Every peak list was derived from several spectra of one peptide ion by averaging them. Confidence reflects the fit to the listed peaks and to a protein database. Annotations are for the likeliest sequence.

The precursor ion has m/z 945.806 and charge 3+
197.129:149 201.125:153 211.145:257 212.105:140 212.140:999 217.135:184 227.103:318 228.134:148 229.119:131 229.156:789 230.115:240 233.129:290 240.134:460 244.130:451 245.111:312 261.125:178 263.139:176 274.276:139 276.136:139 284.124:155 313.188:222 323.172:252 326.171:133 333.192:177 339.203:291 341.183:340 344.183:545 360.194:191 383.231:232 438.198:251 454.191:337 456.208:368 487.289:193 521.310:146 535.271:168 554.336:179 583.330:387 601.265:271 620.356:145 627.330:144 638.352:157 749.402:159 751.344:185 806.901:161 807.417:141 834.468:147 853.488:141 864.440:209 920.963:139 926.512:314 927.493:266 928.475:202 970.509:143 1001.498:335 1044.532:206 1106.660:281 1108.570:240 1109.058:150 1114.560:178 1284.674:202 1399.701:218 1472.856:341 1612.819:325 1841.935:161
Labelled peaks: 333.19 is y2 +WK, 535.27 is y4 +MA, 751.34 is y6 +TD, 864.44 is y7 +I, 1001.50 is y8 +H, 1114.56 is y9 +L, 1284.67 is y11 +GL, 1399.70 is y12 +D, 1612.82 is y15 +GGV, 806.90 is y15++, 920.96 is y17++ +DL, 970.51 is y18++ +V, 326.17 is b3-NH3
Top candidate: N[+14.0157]LTDYGAFVDLGGVDGLLHITDMAWK
Confidence: 90%
Could also be: none
PTMs: methylation on N1 | Chemical formula: C129H195N31O39S | Monoisotopic mass: 2834.3949 Da | Explained intensity: 16% | Backbone bonds with an ion: 11 of 25 | From protein: Small ribosomal subunit protein bS1 (rpsA, P0AG67) | Protein positions: 201-226 | Protein's organism: Escherichia coli | Order taken from the database: N1-F8, D10-L11, G12-V14, G16-L17, T21-D22, M23-A24, W25-K26

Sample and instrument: Sample species: Escherichia coli. Fragmentation technique: HCD.